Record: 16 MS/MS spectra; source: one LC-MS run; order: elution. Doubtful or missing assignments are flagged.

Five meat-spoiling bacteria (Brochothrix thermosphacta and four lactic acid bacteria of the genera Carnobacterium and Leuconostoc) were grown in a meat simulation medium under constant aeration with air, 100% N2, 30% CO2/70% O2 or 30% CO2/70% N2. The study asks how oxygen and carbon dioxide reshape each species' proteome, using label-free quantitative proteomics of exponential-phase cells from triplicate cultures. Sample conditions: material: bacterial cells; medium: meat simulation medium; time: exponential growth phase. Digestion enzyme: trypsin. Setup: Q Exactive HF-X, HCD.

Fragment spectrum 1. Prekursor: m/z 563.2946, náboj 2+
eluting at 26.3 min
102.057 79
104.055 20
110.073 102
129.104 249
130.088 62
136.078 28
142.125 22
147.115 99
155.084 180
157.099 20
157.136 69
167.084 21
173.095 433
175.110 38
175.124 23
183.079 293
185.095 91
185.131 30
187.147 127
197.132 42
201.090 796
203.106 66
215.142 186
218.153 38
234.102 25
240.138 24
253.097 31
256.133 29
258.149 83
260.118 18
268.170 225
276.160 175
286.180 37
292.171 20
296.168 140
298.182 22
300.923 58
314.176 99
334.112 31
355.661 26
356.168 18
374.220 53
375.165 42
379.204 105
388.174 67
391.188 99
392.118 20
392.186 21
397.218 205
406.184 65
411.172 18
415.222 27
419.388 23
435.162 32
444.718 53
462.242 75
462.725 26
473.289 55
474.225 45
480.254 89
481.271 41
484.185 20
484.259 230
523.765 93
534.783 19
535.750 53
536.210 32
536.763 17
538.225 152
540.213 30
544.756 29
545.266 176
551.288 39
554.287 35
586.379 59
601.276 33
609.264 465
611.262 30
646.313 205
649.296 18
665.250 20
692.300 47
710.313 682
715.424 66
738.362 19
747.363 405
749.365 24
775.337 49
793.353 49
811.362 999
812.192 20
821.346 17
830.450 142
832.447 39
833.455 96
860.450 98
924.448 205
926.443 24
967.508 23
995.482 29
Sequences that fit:
1. GTHDELVAQR | 0.90
Annotated peaks:
y1	175.124
y3	374.220
y4	473.289
y5	586.379
y6	715.424
y7	830.450
y8	967.508
y8^2	484.259
y9^2	534.783
b4	411.172
b5	540.213
prec-H2O^2	554.287
Imm-E	102.057
Imm-H	110.073
Probable co-eluting peptide: EAITTAM(ox)DEK, charge 2, m/z 562.77; its peaks: y1 147.115, b2 201.090, y2 276.160, b3 314.176, y3 391.188, b4 415.222, y4 538.225, y5 609.264, y6 710.313, y7 811.362, y8 924.448, y9 995.482

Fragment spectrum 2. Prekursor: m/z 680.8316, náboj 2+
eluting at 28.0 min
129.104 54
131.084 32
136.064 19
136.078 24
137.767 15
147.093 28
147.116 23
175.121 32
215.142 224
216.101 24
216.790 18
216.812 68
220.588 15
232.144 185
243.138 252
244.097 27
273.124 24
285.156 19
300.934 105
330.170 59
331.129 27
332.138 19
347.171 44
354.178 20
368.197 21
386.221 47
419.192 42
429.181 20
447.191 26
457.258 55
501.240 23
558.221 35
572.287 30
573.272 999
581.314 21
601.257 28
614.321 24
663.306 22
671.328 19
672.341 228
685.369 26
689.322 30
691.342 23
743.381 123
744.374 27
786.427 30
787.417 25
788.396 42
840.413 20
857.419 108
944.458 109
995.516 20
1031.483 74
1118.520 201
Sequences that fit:
1. LESSSNAVPEDGR | 0.99
Annotated peaks:
y1	175.121
y2	232.144
y3	347.171
y5	573.272
y6	672.341
y7	743.381
y8	857.419
y9	944.458
y10	1031.483
y11	1118.520
b2	243.138
b3	330.170
b7	689.322
b8	788.396
b6-NH3	601.257
a2	215.142
int(SNA)	273.124

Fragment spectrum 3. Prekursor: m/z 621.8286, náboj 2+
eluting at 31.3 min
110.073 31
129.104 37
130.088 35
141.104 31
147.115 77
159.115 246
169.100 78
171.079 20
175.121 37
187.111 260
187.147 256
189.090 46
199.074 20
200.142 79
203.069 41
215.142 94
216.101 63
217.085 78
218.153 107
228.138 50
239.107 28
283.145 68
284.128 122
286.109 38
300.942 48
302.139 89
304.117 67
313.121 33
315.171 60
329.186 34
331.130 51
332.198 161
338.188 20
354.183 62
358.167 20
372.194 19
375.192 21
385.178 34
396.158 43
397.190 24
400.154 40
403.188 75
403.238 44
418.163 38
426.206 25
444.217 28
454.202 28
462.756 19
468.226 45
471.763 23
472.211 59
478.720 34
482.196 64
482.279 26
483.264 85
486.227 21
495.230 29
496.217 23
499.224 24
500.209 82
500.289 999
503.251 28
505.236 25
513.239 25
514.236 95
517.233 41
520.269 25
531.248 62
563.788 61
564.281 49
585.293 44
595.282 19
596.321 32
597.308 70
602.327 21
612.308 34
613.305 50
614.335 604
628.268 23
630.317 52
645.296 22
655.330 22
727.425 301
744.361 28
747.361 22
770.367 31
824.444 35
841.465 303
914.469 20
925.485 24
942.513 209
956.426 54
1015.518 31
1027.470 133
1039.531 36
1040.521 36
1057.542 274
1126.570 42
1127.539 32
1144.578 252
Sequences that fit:
1. NLTTEAELHSK | 0.90
Annotated peaks:
y1	147.115
y8	914.469
y9	1015.518
b2	228.138
b3	329.186
b6	630.317
y1-H2O	129.104
y1-NH3	130.088
y3-NH3	354.183
b6-H2O	612.308
a2	200.142
Imm-H	110.073

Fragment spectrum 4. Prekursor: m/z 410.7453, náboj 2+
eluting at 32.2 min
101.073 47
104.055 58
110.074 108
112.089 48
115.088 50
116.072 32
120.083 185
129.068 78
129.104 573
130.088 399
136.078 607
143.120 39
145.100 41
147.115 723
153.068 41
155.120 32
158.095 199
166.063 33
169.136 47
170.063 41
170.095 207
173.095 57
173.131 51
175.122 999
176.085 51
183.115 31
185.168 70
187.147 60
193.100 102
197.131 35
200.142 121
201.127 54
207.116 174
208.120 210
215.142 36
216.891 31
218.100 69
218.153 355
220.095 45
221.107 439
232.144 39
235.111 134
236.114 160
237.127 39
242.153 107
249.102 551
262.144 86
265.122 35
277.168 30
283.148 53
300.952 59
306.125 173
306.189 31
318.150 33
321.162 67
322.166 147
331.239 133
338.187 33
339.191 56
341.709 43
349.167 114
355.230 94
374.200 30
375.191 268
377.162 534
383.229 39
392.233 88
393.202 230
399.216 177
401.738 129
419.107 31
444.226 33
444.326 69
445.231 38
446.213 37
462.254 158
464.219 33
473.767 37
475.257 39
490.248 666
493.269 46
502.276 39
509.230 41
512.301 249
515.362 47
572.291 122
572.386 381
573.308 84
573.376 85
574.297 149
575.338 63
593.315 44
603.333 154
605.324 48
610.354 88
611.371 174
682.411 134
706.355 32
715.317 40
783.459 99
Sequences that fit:
1. (pyro)-QHGALLAK | 0.99
Annotated peaks:
y1	147.115
y2	218.153
y3	331.239
y4	444.326
y5	515.362
y6	572.386
y7^2	355.230
b2	249.102
b3	306.125
b4	377.162
b5	490.248
b6	603.333
y1-H2O	129.104
y1-NH3	130.088
y2-H2O	200.142
y2-NH3	201.127
a2	221.107
a4	349.167
a5	462.254
a6	575.338
prec-H2O^2	401.738
int(GAL)	242.153
Imm-Q	101.073
Imm-H	110.074

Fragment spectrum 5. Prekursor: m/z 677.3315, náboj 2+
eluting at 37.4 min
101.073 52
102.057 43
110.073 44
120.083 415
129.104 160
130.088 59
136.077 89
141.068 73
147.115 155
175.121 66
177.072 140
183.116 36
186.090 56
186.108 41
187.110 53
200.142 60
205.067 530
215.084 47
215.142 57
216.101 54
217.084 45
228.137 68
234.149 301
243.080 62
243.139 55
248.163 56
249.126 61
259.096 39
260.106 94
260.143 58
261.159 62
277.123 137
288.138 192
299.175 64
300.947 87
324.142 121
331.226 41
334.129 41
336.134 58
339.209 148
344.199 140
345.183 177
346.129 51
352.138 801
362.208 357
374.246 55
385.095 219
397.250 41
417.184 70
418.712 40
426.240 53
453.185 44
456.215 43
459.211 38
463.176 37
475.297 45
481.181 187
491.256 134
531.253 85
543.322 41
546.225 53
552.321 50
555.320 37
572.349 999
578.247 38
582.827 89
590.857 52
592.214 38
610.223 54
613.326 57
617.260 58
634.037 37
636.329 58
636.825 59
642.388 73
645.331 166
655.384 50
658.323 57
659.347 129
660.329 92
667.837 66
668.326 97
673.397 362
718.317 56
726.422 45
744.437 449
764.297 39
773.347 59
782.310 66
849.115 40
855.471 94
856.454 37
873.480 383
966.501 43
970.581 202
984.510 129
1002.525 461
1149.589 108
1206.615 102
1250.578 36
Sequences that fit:
1. M(ox)GFEEATPIQSK | 0.99
Annotated peaks:
y1	147.115
y2	234.149
y3	362.208
y4	475.297
y5	572.349
y6	673.397
y7	744.437
y8	873.480
y9	1002.525
y10	1149.589
y11	1206.615
b2	205.067
b3	352.138
b4	481.181
b5	610.223
b7	782.310
y1-H2O	129.104
y1-NH3	130.088
y3-H2O	344.199
y3-NH3	345.183
y5-NH3	555.320
y6-H2O	655.384
y7-H2O	726.422
y8-H2O	855.471
y8-NH3	856.454
y9-H2O	984.510
b2-CH4SO	141.068
b3-CH4SO	288.138
b3-H2O	334.129
b4-CH4SO	417.184
b4-H2O	463.176
b5-CH4SO	546.225
b5-H2O	592.214
b7-CH4SO	718.317
b7-H2O	764.297
a2	177.072
a3	324.142
a4	453.185
prec-CH4SO^2	645.331
prec-H2O^2	668.326
int(QS)	216.101
int(FE-CO)	249.126
int(EE)	259.096
int(FE)	277.123
int(PIQ)	339.209
int(PIQS)	426.240
Imm-Q	101.073
Imm-E	102.057
Imm-F	120.083

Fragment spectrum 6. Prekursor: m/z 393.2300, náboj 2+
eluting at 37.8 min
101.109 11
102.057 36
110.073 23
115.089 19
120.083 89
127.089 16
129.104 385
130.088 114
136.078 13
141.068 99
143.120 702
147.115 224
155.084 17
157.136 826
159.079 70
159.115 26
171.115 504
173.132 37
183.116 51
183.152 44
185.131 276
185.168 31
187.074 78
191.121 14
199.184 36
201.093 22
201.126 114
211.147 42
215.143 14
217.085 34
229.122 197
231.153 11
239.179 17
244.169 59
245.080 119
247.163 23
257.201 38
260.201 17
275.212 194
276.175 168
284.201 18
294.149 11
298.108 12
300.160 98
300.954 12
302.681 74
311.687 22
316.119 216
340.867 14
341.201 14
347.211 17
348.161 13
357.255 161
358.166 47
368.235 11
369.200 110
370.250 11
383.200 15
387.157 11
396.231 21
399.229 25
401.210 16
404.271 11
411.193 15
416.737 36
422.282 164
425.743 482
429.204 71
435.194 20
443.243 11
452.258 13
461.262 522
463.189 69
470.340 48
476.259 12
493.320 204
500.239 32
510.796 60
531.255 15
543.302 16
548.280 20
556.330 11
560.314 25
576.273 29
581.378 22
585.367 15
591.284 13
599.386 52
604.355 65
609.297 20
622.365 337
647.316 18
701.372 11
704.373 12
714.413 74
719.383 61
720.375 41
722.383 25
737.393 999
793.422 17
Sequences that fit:
1. ADELPIK | 0.90
Annotated peaks:
y1	147.115
y2	260.201
y3	357.255
y4	470.340
y5	599.386
y6	714.413
b2	187.074
b3	316.119
b4	429.204
y1-H2O	129.104
y1-NH3	130.088
y5-H2O	581.378
b3-H2O	298.108
b4-H2O	411.193
a2	159.079
a4	401.210
Imm-K	101.109
Imm-E	102.057

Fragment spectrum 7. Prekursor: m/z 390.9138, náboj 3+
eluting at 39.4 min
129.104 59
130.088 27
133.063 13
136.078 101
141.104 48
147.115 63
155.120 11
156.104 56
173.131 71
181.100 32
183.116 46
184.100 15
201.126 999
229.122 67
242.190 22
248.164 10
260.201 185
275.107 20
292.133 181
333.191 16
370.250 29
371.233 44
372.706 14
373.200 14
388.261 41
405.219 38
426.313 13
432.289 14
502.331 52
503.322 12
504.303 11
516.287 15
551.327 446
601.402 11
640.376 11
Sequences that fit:
1. SLKPDVVLATK | 0.80
Annotated peaks:
y1	147.115
y2	248.164
y4	432.289
b2	201.126
b6	640.376
y1-H2O	129.104
y1-NH3	130.088
b2-H2O	183.116
b10-NH3^2	504.303
a2	173.131
int(LK)	242.190

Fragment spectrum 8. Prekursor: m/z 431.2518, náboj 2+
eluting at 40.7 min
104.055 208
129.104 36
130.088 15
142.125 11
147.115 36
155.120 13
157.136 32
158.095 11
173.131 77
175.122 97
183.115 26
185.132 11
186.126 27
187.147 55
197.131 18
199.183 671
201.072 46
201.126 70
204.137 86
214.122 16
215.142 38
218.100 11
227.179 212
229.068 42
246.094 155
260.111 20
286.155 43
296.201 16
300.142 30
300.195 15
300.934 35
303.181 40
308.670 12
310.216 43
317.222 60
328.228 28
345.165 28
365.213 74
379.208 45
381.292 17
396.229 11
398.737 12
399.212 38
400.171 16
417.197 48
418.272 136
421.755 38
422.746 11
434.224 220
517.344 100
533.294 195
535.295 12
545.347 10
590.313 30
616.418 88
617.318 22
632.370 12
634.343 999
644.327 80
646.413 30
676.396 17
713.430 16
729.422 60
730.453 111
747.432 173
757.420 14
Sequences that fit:
1. MNVVTLGK | 0.99
Annotated peaks:
y1	147.115
y2	204.137
y3	317.222
y4	418.272
y5	517.344
y6	616.418
y7	730.453
b2	246.094
b3	345.165
y1-H2O	129.104
y1-NH3	130.088
y2-H2O	186.126
y3-NH3	300.195
y4-NH3^2	201.126
y7-NH3	713.430
b2-NH3	229.068
a2	218.100
prec-NH3^2	422.746
Imm-M	104.055

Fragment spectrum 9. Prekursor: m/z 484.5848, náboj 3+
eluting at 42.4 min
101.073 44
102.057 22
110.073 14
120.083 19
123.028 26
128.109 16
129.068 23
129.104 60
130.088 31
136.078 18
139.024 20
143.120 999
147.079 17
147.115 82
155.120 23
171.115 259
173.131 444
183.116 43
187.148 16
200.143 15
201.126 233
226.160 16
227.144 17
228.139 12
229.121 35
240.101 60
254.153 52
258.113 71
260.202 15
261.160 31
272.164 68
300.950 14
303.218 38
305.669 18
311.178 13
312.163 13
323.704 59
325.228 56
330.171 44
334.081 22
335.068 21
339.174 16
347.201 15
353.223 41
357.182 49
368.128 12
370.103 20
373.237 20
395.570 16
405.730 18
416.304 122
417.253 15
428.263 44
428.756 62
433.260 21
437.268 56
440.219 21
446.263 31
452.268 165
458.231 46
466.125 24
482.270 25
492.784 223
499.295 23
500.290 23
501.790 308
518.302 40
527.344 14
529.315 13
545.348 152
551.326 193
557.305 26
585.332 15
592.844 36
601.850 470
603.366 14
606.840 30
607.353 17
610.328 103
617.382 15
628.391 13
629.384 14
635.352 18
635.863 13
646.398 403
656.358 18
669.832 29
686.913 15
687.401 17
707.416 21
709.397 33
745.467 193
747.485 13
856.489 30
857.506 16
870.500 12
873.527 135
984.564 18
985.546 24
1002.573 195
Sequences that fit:
1. ITDDHYGLYIGGK | 0.90
Annotated peaks:
y1	147.115
y3	261.160
y7	707.416
y12^2	669.832
b3	330.171
y1-H2O	129.104
y1-NH3	130.088
b3-H2O	312.163
a2	187.148
Imm-H	110.073
Imm-Y	136.078

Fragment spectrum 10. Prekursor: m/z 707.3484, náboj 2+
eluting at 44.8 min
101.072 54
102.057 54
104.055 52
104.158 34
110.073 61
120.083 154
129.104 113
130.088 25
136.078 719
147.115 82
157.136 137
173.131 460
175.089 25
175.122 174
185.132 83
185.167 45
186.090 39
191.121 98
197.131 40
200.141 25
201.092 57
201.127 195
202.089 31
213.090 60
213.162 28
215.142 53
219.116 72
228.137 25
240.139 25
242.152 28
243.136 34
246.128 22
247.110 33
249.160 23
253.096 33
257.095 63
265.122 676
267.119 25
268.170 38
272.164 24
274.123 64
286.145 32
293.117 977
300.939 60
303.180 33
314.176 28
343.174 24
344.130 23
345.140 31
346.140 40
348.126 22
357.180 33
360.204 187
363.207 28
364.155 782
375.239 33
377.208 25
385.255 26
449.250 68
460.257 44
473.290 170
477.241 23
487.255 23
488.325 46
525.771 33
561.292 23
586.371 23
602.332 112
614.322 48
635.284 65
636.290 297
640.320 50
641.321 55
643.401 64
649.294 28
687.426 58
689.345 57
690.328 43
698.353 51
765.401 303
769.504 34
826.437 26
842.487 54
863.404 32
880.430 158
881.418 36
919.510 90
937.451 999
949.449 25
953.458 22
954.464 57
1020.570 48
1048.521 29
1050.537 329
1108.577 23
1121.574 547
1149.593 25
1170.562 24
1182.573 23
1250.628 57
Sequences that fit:
1. YEALGDYEIGQR | 0.99
Annotated peaks:
y1	175.122
y2	303.180
y3	360.204
y4	473.290
y5	602.332
y6	765.401
y7	880.430
y8	937.451
y9	1050.537
y9^2	525.771
y10	1121.574
y10^2	561.292
y11	1250.628
b2	293.117
b3	364.155
b4	477.241
b6	649.294
y3-NH3	343.174
y7-NH3	863.404
a2	265.122
a4	449.250
int(AL-CO)	157.136
int(AL)	185.132
int(GQ)	186.090
int(EA)	201.092
int(EI-CO)	215.142
int(ALG)	242.152
int(EI)	243.136
int(LGD)	286.145
int(EAL)	314.176
int(ALGD)	357.180
Imm-Q	101.072
Imm-E	102.057
Imm-Y	136.078

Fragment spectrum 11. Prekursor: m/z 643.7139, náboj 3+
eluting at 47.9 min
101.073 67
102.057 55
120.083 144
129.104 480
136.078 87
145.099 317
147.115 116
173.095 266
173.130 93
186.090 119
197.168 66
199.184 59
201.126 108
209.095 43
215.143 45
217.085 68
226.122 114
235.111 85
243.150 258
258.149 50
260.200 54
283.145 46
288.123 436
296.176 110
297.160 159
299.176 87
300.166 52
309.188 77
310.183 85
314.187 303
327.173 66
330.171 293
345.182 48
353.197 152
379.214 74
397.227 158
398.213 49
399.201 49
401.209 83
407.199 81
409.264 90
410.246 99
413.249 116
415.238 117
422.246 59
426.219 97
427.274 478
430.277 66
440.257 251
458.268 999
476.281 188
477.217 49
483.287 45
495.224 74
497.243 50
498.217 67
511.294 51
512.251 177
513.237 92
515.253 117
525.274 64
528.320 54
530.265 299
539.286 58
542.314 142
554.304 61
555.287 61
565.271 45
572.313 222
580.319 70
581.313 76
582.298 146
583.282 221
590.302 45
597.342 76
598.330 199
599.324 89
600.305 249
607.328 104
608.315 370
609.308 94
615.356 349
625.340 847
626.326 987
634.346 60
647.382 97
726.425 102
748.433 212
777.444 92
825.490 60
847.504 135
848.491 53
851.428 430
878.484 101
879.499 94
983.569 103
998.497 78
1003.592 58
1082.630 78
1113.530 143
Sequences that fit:
1. KVAEGLQVTGVVTSIQTAK | 0.90
Annotated peaks:
y1	147.115
y6	647.382
y7	748.433
y8	847.504
y10	1003.592
b7	726.425
b8	825.490
b8^2	413.249
b10	983.569
b11	1082.630
y1-H2O	129.104
y2-NH3	201.126
b4-H2O	410.246
b10-H2O^2	483.287
Imm-Q	101.073
Imm-E	102.057
Probable co-eluting peptide: TADFPELSDYK, charge 2, m/z 643.31; its peaks: b2 173.095, b3 288.123, y2 310.183, y7 851.428, y8 998.497, y9 1113.530

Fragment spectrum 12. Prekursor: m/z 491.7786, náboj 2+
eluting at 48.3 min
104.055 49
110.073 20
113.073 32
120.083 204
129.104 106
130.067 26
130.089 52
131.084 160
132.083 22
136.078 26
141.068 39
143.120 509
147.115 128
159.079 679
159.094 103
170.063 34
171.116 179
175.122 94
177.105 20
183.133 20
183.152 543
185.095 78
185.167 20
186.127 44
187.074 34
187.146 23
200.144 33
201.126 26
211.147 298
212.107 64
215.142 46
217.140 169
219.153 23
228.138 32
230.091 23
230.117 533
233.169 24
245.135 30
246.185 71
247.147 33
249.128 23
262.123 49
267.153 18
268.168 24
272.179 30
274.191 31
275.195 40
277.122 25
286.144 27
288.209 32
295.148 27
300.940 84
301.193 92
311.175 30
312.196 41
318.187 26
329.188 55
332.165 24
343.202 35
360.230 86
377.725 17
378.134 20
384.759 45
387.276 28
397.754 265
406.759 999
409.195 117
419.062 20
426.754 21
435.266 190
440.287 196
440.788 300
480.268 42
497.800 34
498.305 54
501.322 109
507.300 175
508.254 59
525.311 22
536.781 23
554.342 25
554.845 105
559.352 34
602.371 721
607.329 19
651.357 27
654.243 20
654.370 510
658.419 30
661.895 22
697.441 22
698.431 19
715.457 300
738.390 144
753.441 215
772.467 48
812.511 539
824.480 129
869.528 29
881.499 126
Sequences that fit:
1. TGAVFFNVK | 0.99
Annotated peaks:
y1	147.115
y2	246.185
y3	360.230
y4	507.300
y5	654.370
y6	753.441
y7	824.480
y8	881.499
b2	159.079
b3	230.117
b4	329.188
y1-H2O	129.104
y1-NH3	130.089
y3-NH3	343.202
b2-H2O	141.068
b3-H2O	212.107
b4-H2O	311.175
a2	131.084
a4	301.193
int(GAV)	228.138
int(AVF)	318.187
int(FFN)	409.195
Imm-F	120.083
Probable co-eluting peptide: LPNVAEVIK, charge 2, m/z 491.81; its peaks: b2 211.147, y5 559.352, y6 658.419, y7 772.467, y8 869.528

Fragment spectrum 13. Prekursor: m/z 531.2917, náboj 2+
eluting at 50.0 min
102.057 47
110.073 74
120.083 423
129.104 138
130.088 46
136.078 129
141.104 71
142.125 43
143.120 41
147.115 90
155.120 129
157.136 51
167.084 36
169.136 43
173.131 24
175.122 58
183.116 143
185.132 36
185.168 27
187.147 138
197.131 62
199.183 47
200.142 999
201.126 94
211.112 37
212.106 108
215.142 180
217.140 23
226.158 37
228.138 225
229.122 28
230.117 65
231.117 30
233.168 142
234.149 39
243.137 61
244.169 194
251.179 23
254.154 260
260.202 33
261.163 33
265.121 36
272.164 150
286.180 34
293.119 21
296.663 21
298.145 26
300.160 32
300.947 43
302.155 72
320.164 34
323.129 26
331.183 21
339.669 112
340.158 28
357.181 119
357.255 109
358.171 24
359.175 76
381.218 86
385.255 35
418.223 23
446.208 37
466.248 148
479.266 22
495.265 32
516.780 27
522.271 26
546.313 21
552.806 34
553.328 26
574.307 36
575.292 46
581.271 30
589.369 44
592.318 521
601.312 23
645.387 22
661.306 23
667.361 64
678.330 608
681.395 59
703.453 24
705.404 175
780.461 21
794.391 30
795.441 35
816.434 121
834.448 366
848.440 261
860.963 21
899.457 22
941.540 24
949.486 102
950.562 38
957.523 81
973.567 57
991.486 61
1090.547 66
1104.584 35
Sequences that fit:
1. NIELPNFSK | 0.99
Annotated peaks:
y1	147.115
y2	234.149
y3	381.218
y4	495.265
y5	592.318
y5^2	296.663
y6	705.404
y7	834.448
b2	228.138
b3	357.181
y1-H2O	129.104
y1-NH3	130.088
y5-H2O	574.307
y5-NH3	575.292
y7-H2O	816.434
b2-NH3	211.112
b3-NH3	340.158
a2	200.142
int(PNF)	359.175
int(PNFS)	446.208
Imm-E	102.057
Imm-F	120.083
Probable co-eluting peptide: LADIEVGLVGAHQLR, charge 3, m/z 530.98; its peaks: y1 175.122, b2 185.132, b3 300.160, y4 553.328, y7 780.461, y9 950.562

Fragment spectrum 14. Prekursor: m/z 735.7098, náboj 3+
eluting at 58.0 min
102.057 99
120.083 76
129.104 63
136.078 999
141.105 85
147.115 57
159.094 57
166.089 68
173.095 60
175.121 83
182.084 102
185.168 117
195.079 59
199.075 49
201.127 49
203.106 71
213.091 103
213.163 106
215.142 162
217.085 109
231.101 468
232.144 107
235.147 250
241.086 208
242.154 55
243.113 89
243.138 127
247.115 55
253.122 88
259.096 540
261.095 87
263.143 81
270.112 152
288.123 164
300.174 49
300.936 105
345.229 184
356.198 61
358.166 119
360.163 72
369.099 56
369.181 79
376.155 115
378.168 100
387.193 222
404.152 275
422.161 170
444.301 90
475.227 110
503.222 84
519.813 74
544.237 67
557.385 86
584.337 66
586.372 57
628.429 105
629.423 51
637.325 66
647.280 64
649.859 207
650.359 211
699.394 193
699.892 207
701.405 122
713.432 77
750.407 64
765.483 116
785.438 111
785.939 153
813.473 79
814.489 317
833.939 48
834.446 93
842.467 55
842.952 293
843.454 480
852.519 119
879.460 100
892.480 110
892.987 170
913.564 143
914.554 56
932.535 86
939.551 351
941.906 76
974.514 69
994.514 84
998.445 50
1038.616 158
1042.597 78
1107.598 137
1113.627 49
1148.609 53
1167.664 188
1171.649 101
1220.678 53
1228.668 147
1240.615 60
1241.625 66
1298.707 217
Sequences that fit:
1. EEYVDTAVMEVSSHALVLGR | 0.99
Annotated peaks:
y1	175.121
y2	232.144
y3	345.229
y4	444.301
y5	557.385
y6	628.429
y7	765.483
y8	852.519
y9	939.551
y10	1038.616
y10^2	519.813
y11	1167.664
y11^2	584.337
y12	1298.707
y12^2	649.859
y13^2	699.394
y15^2	785.438
y16^2	842.952
y17^2	892.480
b2	259.096
b3	422.161
y16-H2O^2	833.939
b2-H2O	241.086
b3-H2O	404.152
b4-H2O	503.222
a1	102.057
a2	231.101
int(TA)	173.095
int(LV-CO)	185.168
int(DT-H2O)	199.075
int(LV)	213.163
int(DT)	217.085
int(YV-CO)	235.147
int(ME)	261.095
int(YV)	263.143
int(DTA-H2O)	270.112
int(DTA)	288.123
int(VME)	360.163
int(VDTA)	387.193
Imm-Y	136.078
y12^2 M+1	650.359
y13^2 M+1	699.892
y15^2 M+1	785.939
y16-H2O^2 M+1	834.446
y16^2 M+1	843.454
y17^2 M+1	892.987

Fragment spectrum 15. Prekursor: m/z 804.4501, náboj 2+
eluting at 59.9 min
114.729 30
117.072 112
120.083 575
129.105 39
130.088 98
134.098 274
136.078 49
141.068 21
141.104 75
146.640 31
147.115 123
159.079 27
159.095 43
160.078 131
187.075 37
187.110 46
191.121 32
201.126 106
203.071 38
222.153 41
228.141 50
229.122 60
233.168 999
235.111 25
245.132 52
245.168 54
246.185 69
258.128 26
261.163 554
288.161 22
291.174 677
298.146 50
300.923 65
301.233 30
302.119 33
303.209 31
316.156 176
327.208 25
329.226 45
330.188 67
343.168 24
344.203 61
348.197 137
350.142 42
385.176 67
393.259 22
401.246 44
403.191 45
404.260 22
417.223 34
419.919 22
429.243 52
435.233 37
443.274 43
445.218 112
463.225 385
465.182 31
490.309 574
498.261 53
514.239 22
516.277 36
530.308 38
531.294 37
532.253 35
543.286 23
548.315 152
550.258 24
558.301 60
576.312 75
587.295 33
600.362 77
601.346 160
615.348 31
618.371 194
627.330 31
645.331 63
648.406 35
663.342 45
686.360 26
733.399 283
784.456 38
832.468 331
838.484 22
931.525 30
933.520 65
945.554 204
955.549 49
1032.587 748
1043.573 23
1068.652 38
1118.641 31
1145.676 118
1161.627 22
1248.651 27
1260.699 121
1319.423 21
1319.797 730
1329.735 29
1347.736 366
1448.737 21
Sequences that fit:
1. FLSDISLVDQPFVK | 0.99
Annotated peaks:
y1	147.115
y2	246.185
y3	393.259
y4	490.309
y5	618.371
y6	733.399
y7	832.468
y8	945.554
y9	1032.587
y10	1145.676
y11	1260.699
y12	1347.736
b2	261.163
b3	348.197
b4	463.225
b5	576.312
b6	663.342
y1-H2O	129.105
y1-NH3	130.088
y5-NH3	601.346
y12-H2O	1329.735
b3-H2O	330.188
b4-H2O	445.218
b5-H2O	558.301
b6-H2O	645.331
a2	233.168
a4	435.233
a5	548.315
int(LS)	201.126
int(SD)	203.071
int(DI)	229.122
int(PF)	245.132
int(LSD-H2O)	298.146
int(LSD)	316.156
int(VDQ)	343.168
int(PFV)	344.203
int(SDIS)	403.191
int(LSDI)	429.243
Imm-F	120.083

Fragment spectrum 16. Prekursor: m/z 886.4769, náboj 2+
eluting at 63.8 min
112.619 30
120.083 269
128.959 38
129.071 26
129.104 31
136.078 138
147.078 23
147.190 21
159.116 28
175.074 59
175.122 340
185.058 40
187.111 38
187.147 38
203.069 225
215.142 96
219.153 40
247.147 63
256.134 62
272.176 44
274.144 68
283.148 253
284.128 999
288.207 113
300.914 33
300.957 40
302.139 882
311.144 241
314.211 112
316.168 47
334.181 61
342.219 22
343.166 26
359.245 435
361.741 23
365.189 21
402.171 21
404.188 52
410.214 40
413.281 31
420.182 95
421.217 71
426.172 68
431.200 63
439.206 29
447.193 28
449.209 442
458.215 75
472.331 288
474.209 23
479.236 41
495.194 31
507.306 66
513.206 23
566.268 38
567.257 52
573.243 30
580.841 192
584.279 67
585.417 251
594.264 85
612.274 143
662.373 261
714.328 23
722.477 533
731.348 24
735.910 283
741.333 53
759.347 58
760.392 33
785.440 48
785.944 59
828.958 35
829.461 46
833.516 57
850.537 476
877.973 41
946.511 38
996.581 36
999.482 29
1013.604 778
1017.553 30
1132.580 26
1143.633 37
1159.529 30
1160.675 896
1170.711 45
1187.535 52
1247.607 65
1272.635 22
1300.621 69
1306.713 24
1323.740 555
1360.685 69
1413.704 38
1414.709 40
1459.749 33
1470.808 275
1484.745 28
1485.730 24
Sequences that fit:
1. DSVFYFYQHLIALR | 0.99
Annotated peaks:
y1	175.122
y2	288.207
y3	359.245
y4	472.331
y5	585.417
y6	722.477
y7	850.537
y8	1013.604
y8^2	507.306
y9	1160.675
y9^2	580.841
y10	1323.740
y10^2	662.373
y11	1470.808
y11^2	735.910
y12^2	785.440
y13^2	828.958
b2	203.069
b3	302.139
b4	449.209
b5	612.274
b6	759.347
b9	1187.535
b9^2	594.264
b10	1300.621
b11	1413.704
b12	1484.745
y3-NH3	342.219
y7-NH3	833.516
y8-NH3	996.581
y10-NH3	1306.713
b2-H2O	185.058
b3-H2O	284.128
b4-H2O	431.200
b6-H2O	741.333
a2	175.074
a3	274.144
a4	421.217
a5	584.279
a6	731.348
a9	1159.529
int(SV-CO)	159.116
int(SV)	187.111
int(VF-CO)	219.153
int(VF)	247.147
int(FY-CO)	283.148
int(FY)	311.144
int(SVF-H2O)	316.168
int(SVF)	334.181
int(VFY)	410.214
int(FYQ)	439.206
int(FYF)	458.215
int(YFY)	474.209
Imm-F	120.083
Imm-Y	136.078
y12^2 M+1	785.944
y13^2 M+1	829.461
b11 M+1	1414.709
Probable co-eluting peptide: TLVVIDDASVNAEISAR, charge 2, m/z 886.98; its peaks: b2 215.142, b3 314.211, b4 413.281, y9 946.511, y10 1017.553, y11 1132.580, y12 1247.607, y13 1360.685